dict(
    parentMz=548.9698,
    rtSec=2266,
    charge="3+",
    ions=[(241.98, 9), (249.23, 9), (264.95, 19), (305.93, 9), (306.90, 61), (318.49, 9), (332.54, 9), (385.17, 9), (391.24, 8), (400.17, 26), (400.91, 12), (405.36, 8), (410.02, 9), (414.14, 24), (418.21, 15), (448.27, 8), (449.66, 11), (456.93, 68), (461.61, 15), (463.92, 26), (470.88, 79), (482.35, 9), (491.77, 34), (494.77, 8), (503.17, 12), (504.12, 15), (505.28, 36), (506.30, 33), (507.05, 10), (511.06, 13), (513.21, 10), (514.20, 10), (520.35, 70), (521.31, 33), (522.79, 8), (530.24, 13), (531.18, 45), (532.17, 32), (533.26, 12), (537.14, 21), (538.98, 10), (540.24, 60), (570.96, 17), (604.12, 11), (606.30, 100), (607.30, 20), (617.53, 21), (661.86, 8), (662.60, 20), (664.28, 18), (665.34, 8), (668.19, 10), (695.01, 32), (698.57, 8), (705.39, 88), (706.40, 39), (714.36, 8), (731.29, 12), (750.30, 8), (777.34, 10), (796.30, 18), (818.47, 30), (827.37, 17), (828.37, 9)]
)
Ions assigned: 418.21 -> y4; 505.28 -> y5; 606.30 -> y6; 705.39 -> y7; 818.47 -> y8; 491.77 -> y9^2+; 664.28 -> b6; 827.37 -> b7; 414.14 -> b7^2+; 470.88 -> b8^2+; 520.35 -> b9^2+; 570.96 -> b10^2+; 405.36 -> b7-H2O^2+; 661.86 -> b12-H2O^2+; 410.02 -> y8^2+ or b11^3+; 607.30 -> y6 iso1; 665.34 -> b6 iso1; 828.37 -> b7 iso1
Peptide call: (fo)-HKDAAIYLVTSLASK
P(correct): 65%
Lower-ranked matches: something else (prob. 35%)
Neutral mass: 1643.888 Da

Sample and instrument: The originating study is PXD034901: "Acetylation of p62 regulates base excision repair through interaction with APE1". In terms of species, the sample is from Homo sapiens. Experimental condition: material: cells; genotype: Flag-p62 K264Q (acetylation-mimic) expression; treatment: pull-down bait Flag-p62-K264Q; extract: Flag-M2 affinity purification. Proteolysis was carried out with trypsin. Instrument: LTQ Orbitrap Elite (fragmentation by CID). Fragment masses are of low resolution, good to about 0.5 m/z.